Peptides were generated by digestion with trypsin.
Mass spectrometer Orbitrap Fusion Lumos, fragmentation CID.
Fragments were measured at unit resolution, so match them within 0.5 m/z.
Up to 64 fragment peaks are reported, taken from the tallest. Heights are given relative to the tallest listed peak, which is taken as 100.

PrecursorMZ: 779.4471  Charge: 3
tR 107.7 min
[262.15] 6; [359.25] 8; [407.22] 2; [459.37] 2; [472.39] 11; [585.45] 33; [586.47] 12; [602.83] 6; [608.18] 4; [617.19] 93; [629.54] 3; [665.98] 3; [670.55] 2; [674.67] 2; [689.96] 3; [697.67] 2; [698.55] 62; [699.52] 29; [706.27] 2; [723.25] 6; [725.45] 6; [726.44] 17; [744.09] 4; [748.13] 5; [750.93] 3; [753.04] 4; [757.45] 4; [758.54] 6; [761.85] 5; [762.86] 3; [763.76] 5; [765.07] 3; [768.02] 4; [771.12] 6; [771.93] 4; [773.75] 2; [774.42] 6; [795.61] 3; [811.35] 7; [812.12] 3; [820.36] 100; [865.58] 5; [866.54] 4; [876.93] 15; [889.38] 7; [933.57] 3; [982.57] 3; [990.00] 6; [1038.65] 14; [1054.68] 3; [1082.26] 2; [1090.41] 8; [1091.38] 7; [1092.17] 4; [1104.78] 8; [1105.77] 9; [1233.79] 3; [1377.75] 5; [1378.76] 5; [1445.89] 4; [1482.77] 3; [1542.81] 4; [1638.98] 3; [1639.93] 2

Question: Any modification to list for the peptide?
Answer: Yes, record a TMT 6/10/11-plex tag on the N-terminus and a TMT 6/10/11-plex tag on K10.

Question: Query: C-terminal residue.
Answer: Arginine, written R.

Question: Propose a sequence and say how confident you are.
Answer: (tmt)-ELLLPPPDTK(tmt)PGQTESR (99%)

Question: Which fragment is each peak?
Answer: 262.15 = y2; 359.25 = b1; 472.39 = b2; 585.45 = b3; 586.47 = b3 isotope; 617.19 = y9²⁺; 670.55 = a4; 674.67 = y10²⁺; 698.55 = b4; 699.52 = b4 isotope; 757.45 = y7-NH3; 774.42 = y7; 795.61 = b5; 820.36 = y13²⁺; 876.93 = y14²⁺; 1104.78 = b8; 1638.98 = y13; 1639.93 = y13 isotope

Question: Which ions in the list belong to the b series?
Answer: b1, b2, b3, b4, b5 and b8.